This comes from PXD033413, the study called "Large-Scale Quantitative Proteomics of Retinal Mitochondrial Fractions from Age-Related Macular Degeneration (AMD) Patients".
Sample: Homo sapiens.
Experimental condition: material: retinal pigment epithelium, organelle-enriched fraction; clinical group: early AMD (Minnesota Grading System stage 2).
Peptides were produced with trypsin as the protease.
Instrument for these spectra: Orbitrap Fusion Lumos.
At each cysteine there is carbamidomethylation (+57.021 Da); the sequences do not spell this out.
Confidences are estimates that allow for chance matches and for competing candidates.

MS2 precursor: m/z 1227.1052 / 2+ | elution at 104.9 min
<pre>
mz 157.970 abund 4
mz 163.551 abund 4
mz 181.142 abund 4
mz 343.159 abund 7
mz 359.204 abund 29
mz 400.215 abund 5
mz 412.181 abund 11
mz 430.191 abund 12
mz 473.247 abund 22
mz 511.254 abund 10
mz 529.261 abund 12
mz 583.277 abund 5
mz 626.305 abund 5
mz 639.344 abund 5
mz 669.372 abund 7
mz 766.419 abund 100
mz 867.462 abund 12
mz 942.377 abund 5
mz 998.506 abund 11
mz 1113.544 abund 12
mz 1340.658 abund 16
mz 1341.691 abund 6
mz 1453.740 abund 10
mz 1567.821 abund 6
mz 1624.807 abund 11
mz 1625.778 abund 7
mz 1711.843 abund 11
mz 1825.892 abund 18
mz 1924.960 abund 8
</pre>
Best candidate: VDQSVVNSGNLLNDMTPPVNPSR
Probability correct: 99%
Next best: none in contention
Modified residues: none
Calculated monoisotopic mass: 2452.2016 Da
Explained intensity: 86%
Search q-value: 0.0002
Taxon: Homo sapiens
Precursor neutral mass: 2452.196 Da
Order not shown by the fragments: V1-Q3, G9-N10, L12-N13, P18-V19, P21-R23
Peak identities: 343.159 = b3 | 359.204 = y3 | 400.215 = int(SVVN) | 412.181 = b4-H2O | 430.191 = b4 | 473.247 = y4 | 511.254 = b5-H2O | 529.261 = b5 | 669.372 = y6 | 766.419 = y7 | 867.462 = y8 | 998.506 = y9 | 1113.544 = b11 | 1340.658 = b13 | 1453.740 = y13 | 1624.807 = y15 | 1711.843 = y16 | 1825.892 = y17 | 1924.960 = y18